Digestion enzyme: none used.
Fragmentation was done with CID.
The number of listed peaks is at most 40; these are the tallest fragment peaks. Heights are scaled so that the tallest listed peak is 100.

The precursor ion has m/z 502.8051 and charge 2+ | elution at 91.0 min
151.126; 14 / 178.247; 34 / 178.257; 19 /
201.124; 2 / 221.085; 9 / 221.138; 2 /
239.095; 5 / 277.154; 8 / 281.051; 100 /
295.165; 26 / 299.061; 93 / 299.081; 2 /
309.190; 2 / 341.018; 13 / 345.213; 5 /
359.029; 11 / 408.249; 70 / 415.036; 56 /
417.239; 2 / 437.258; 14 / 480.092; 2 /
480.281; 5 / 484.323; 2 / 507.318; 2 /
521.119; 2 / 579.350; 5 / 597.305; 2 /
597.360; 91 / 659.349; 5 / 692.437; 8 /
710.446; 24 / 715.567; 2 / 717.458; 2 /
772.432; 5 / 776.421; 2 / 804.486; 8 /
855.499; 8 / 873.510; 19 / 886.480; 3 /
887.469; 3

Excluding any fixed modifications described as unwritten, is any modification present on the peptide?
Modifications to report: none.

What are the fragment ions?
b2 (201.124); y2-18 (277.154); y2 (295.165); y3 (408.249); b5-18 (480.281); y4 (507.318); b6-18 (579.350); b6 (597.360); b7-18 (692.437); b7 (710.446); y6 (717.458); y7 (804.486); b8-18 (855.499); b8 (873.510)

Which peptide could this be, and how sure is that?
SISPIVLYL, 0.99